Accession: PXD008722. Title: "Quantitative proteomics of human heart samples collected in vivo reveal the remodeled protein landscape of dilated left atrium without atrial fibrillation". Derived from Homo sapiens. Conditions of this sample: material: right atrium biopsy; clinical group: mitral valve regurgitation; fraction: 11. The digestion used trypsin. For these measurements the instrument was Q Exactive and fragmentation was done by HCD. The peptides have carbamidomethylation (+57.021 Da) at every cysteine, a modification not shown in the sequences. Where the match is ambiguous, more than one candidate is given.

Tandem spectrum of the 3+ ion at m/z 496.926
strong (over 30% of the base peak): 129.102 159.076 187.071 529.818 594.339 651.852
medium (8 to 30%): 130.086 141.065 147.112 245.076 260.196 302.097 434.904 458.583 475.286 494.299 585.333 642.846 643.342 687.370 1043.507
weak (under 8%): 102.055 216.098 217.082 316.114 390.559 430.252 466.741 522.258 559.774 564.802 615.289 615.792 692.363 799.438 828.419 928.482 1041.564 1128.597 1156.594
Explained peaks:
159.076 a2
651.852 y11²⁺
129.102 y1-H2O
594.339 y10²⁺
187.071 b2
529.818 y9²⁺
147.112 y1
130.086 y1-NH3
643.342 y11-NH3²⁺
302.097 b3
458.583 y12³⁺
260.196 y2
687.370 y12²⁺
494.299 y8²⁺
585.333 y10-H2O²⁺
245.076 internal DE
475.286 y4
642.846 y11-H2O²⁺
434.904 y11³⁺
217.082 internal ES
430.252 y7²⁺
102.055 Imm-E
216.098 internal SQ
615.792 b11²⁺ isotope
615.289 b11²⁺
316.114 internal ADE
Call: DADEAKRVESQLK (0.99)
Backbone bonds with an ion: 9 of 12
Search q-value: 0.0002